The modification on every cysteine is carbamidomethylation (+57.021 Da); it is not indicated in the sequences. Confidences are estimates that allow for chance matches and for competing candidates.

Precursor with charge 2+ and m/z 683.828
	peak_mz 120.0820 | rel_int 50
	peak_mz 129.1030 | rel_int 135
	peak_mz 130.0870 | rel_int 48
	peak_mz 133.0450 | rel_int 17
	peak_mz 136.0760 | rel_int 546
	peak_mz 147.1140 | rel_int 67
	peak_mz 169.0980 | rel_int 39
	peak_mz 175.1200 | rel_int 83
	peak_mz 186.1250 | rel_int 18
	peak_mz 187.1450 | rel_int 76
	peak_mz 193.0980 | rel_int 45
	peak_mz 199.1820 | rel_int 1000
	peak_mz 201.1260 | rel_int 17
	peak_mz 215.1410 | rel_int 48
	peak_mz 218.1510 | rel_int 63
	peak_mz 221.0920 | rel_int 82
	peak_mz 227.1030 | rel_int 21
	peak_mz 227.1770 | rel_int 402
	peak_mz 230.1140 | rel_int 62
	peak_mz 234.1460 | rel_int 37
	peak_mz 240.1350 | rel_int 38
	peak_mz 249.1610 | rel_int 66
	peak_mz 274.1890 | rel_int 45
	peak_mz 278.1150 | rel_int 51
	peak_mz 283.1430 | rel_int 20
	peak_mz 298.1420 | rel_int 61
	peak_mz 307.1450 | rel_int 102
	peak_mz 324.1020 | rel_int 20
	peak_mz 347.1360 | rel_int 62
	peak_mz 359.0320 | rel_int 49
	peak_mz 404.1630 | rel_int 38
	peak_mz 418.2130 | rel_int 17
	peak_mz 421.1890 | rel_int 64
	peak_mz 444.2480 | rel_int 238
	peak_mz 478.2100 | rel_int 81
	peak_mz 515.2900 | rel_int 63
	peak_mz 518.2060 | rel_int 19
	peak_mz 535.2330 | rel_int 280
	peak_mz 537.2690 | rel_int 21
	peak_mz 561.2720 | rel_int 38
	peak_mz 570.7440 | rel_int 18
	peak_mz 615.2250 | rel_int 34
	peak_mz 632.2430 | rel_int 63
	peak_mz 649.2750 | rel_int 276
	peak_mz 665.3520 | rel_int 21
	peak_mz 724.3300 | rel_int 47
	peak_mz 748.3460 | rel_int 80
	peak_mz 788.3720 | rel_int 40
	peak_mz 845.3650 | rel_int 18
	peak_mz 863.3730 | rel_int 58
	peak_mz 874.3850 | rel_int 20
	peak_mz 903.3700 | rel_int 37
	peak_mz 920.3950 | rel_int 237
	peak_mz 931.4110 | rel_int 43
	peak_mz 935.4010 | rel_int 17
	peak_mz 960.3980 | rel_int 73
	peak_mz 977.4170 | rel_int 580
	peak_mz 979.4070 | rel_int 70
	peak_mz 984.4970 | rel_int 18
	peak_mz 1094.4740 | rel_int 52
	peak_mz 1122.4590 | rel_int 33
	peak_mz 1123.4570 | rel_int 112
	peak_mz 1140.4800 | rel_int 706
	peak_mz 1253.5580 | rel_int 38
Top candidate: IIYGGS[Formyl]VNGGNCK (confidence 90%)
Modified residues: formylation on S6; Calculated monoisotopic mass: 1365.6347 Da; Intensity explained: 75%; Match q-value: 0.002; Protein: Triosephosphate isomerase, cytosolic (CTIMC, P48491); Species: Arabidopsis thaliana; Observed mass: 1365.641 Da; Residues whose order the peaks leave open: none
Identified fragments: 129.1030 y1-H2O | 130.0870 y1-NH3 | 133.0450 immonium C(cam) | 136.0760 immonium Y | 147.1140 y1 | 193.0980 internal YG-CO | 199.1820 a2 | 221.0920 internal YG | 227.1770 b2 | 278.1150 internal YGG | 307.1450 y2 | 404.1630 y3-NH3 | 421.1890 y3 | 478.2100 y4 | 518.2060 y5-NH3 | 535.2330 y5 | 570.7440 y11++ | 649.2750 y6 | 748.3460 y7 | 845.3650 y8-H2O | 863.3730 y8 | 903.3700 y9-NH3 | 920.3950 y9 | 960.3980 y10-NH3 | 977.4170 y10 | 1123.4570 y11-NH3 | 1140.4800 y11 | 1253.5580 y12

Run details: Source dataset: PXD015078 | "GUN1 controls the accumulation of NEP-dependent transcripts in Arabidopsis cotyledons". The origin of the sample is Arabidopsis thaliana. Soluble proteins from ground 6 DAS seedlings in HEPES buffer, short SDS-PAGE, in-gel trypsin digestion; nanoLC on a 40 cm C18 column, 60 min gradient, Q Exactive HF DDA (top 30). The sample: strain: Col-0; genotype: wild type; material: seedlings (cotyledons); treatment: none (no lincomycin); time: 6 days after sowing; extract: soluble protein fraction. enzyme=trypsin.